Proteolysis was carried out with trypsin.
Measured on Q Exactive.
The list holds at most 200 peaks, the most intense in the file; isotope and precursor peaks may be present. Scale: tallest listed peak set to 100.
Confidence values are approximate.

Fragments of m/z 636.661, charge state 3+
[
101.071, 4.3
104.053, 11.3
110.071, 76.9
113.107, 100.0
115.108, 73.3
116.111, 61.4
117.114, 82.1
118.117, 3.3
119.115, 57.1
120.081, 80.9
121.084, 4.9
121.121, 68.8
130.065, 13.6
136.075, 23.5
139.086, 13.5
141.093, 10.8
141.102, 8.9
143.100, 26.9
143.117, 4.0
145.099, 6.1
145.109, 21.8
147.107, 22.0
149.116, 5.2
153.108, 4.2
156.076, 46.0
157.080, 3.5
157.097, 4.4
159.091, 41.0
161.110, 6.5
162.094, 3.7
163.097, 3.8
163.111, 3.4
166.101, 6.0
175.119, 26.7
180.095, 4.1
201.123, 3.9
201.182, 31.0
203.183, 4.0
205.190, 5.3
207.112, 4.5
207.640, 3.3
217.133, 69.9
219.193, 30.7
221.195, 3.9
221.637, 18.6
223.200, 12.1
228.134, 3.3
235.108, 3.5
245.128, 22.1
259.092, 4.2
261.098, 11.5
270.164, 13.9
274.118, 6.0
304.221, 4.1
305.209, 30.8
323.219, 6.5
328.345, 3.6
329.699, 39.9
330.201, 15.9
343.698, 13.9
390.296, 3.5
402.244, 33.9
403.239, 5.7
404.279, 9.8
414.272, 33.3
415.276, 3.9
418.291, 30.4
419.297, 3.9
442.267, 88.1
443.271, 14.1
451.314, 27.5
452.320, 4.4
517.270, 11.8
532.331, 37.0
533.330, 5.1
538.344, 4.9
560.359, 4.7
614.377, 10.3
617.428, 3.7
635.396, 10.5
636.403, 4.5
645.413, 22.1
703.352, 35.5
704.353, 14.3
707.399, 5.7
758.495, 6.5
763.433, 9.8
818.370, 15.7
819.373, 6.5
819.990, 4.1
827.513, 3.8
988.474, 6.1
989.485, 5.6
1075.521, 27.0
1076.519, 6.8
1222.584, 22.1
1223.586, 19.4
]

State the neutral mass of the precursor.
1906.961 Da. Working: subtract the proton mass 1.00728 from the m/z, then multiply by 3.

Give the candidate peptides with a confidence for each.
(+304.21)-HPFFSGIDWDNIR
Certainty: confident, 99%
Close rivals: -

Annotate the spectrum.
110.07 (H immonium), 113.11 (reporter), 115.11 (reporter), 116.11 (reporter), 117.11 (reporter), 118.12 (reporter), 119.12 (reporter), 121.12 (reporter), 159.09 (W immonium), 175.12 (y1), 221.64 (b1++), 270.16 (b2++), 305.21 (cleaved tag), 343.70 (b3++), 402.24 (y3), 414.27 (a1), 415.28 (a1 M+1), 442.27 (b1), 443.27 (b1 M+1), 517.27 (y4), 703.35 (y5), 704.35 (y5 M+1), 818.37 (y6), 819.37 (y6 M+1), 988.47 (y8), 989.49 (y8 M+1), 1075.52 (y9), 1076.52 (y9 M+1), 1222.58 (y10), 1223.59 (y10 M+1)

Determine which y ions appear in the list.
y1, y3, y4, y5, y6, y8, y9 and y10.

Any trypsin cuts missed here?
Missed cleavages: none.

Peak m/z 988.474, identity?
For m/z 988.474, the assignment is y8: the last 8 residues (GIDWDNIR), charge 1+.